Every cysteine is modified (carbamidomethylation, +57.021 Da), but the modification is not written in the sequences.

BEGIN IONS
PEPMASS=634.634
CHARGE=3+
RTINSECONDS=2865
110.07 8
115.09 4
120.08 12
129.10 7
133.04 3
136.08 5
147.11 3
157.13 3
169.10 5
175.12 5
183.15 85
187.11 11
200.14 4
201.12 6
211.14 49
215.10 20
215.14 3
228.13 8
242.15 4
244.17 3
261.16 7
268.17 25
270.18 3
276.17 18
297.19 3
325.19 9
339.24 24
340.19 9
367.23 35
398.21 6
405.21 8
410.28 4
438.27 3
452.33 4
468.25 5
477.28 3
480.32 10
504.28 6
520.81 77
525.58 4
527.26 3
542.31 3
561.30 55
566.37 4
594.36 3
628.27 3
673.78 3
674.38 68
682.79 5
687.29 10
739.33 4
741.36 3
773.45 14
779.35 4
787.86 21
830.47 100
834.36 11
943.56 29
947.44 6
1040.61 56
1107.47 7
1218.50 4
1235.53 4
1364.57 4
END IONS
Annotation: 110.07 = immonium H | 120.08 = immonium F | 129.10 = y1-H2O | 133.04 = immonium C(cam) | 147.11 = y1 | 187.11 = a2 | 215.10 = b2 | 261.16 = y2 | 398.21 = y3 | 525.58 = y12+++ | 527.26 = y4 | 673.78 = y10-H2O++ | 682.79 = y10++ | 687.29 = y5 | 739.33 = y11++ | 779.35 = y12-NH3++ | 787.86 = y12++ | 834.36 = y6 | 947.44 = y7 | 1107.47 = y8 | 1218.50 = y9-NH3 | 1235.53 = y9 | 1364.57 = y10
Peptide call: VDIPLEQCLFCEHNK
Estimated confidence: almost certain
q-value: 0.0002

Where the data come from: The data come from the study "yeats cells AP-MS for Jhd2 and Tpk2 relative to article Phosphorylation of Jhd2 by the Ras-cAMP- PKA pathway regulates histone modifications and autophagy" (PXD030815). Sample source (organism): Saccharomyces cerevisiae. Conditions of this sample: material: affinity-purified protein complexes from cell lysate; medium: YPD rich medium; time: grown to OD600 1.0; extract: anti-FLAG or IgG bead affinity purification, on-bead trypsin digest. The sample was digested using trypsin. Mass spectrometer: Q Exactive HF. Fragmentation method: HCD.